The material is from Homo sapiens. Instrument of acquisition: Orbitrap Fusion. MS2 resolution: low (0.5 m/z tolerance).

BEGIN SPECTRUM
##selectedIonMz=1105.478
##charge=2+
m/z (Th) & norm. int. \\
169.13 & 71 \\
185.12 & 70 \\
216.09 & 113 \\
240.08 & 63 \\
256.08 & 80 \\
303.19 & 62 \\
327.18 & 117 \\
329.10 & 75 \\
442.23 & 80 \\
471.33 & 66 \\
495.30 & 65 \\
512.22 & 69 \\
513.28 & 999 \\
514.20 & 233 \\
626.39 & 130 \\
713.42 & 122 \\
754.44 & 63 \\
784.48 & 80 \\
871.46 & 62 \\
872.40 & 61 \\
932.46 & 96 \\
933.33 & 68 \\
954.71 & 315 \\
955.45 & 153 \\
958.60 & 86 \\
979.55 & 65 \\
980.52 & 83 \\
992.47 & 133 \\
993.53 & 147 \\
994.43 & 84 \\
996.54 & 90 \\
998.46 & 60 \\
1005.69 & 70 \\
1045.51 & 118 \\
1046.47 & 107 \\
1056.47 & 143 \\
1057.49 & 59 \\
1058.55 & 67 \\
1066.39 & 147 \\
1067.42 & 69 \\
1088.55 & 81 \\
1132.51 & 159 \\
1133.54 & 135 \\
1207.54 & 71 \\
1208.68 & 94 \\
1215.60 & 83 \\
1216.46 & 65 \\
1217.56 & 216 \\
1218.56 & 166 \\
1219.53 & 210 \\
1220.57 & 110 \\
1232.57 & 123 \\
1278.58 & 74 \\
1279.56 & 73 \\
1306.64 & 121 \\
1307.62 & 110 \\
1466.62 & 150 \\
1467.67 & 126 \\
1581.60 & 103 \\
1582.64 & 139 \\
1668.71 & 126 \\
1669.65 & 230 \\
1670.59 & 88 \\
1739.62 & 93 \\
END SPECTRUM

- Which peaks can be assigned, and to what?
  y_1 (185.12) | b_2 (216.09) | b_3 (303.19) | y_3 (329.10) | b_5 (471.33) | y_5-H2O (495.30) | y_5 (513.28) | y_5 13C (514.20) | y_6 (626.39) | y_7 (713.42) | y_8 (784.48) | y_9 (871.46) | y_20++ (954.71) | y_10 (958.60) | y_11 (1045.51) | y_12 (1132.51) | y_12 13C (1133.54) | y_13 (1219.53) | y_13 13C (1220.57) | y_14 (1306.64) | y_14 13C (1307.62) | y_15 (1466.62) | y_15 13C (1467.67) | y_16 (1581.60) | y_17 (1668.71) | y_18 (1739.62)

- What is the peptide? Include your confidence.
  - SQSPAASDC[Carbamidomethyl]SSSSSSASLPSSGR[Label:13C(6)15N(4)] (99%)

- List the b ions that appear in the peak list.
  b2, b3 and b5.

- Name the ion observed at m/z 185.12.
  The signal at m/z 185.12 is annotated y_1: the last residue (R), charge 1+.

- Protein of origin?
  BAG family molecular chaperone regulator 3 (BAG3, O95817), residues 171 to 193.

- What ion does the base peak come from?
  m/z 513.28 is y_5: the last 5 residues (PSSGR), charge 1+.